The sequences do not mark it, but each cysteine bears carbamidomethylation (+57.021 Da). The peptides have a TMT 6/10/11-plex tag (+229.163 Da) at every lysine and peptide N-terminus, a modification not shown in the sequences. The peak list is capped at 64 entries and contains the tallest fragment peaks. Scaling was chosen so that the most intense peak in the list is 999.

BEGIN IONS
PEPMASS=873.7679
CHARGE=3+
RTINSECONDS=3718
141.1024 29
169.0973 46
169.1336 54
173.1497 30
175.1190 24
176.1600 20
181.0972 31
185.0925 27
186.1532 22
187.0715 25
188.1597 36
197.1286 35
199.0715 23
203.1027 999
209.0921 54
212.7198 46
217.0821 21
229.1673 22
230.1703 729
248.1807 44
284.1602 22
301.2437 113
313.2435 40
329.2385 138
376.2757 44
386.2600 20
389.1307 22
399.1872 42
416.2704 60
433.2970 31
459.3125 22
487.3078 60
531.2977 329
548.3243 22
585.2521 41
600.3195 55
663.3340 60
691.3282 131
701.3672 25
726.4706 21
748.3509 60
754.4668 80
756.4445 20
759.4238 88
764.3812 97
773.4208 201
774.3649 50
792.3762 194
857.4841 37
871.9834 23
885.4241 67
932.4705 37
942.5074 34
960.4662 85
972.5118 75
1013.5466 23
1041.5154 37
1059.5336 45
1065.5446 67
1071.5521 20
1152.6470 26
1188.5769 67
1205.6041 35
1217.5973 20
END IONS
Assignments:
- 203.1027: y2
- 230.1703: tag ion
- 531.2977: b3
- 773.4208: b10++
- 792.3762: b5
- 329.2385: b1
- 691.3282: b4
- 301.2437: a1
- 764.3812: a5
- 960.4662: b7
- 754.4668: int. PAVEK
- 972.5118: b14++
- 1188.5769: b9
- 1065.5446: b16++
- 487.3078: int. EK
- 416.2704: b2
- 663.3340: a4
- 169.1336: int. PV-CO
- 774.3649: b5-H2O
- 169.0973: int. PA
- 1059.5336: b8
- 399.1872: int. PVSD
- 585.2521: int. PVSDAD
- 1041.5154: b8-H2O
- 932.4705: a7
- 197.1286: int. PV
- 141.1024: int. PA-CO
- 185.0925: y2-H2O
- 187.0715: int. DA
- 199.0715: int. SE-H2O
- 459.3125: int. EK-CO
- 389.1307: int. SDAD
- 284.1602: int. PVS
- 217.0821: int. SE
Assignment: VSDCTPAVEKPVSDADASEPS (confidence 0.99)
Modifications: only the fixed ones | Monoisotopic mass: 2618.2787 Da | Mass error: +1.2 ppm | Share of listed intensity explained: 80% | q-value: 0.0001 | Protein: Golgi reassembly-stacking protein 2 (Gorasp2, Q99JX3) | Taxon: Mus musculus | Neutral mass: 2618.282 Da | Residues the ladder does not order: P6-A7, P11-D14, A15-D16, A17-E19, P20-S21

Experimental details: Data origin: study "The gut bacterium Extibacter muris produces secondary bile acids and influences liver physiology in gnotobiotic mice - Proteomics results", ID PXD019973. The sample analysed here came from Mus musculus. Sample details: material: liver. Enzymatic digestion was performed using trypsin. The experiment used Q Exactive HF as its mass spectrometer.